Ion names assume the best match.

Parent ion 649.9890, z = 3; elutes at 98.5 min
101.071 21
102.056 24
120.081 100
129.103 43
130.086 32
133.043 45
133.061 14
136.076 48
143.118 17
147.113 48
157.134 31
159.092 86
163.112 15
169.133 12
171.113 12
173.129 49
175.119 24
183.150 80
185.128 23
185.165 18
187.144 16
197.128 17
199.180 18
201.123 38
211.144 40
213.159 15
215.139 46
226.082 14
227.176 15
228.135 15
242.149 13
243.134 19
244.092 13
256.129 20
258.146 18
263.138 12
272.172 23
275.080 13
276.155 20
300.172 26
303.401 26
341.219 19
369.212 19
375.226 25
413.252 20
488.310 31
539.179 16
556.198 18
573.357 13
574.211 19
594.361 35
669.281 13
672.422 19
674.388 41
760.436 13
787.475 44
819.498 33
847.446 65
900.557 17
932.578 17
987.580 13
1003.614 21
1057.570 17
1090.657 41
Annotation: 101.071: a1, 102.056: E immonium, 129.103: y1-18, 130.086: y1-17, 133.043: C(cam) immonium, 147.113: y1, 159.092: W immonium, 226.082: b2-18, 244.092: b2, 258.146: y2-18, 276.155: y2, 375.226: y3, 413.252: int(LLW), 488.310: y4, 556.198: b5-18, 574.211: b5, 669.281: b6-18, 674.388: y5, 787.475: y6, 900.557: y7, 987.580: y8
Ranked matches:
#1 QDENSIC[Carbamidomethyl]NSLLWLVEK (confidence 99%)
Mods: carbamidomethylation on C7; Mass error: +2.3 ppm; Backbone bonds with an ion: 10 of 15; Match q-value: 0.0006; Stretches of unproven order: Q1-D2, E3-S5, I6-N8

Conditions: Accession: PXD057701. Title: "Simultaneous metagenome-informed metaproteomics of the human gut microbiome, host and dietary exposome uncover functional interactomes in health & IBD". Organisms in this study: Homo sapiens and Mus musculus. Digestion enzyme: trypsin. MS/MS fragmentation: HCD.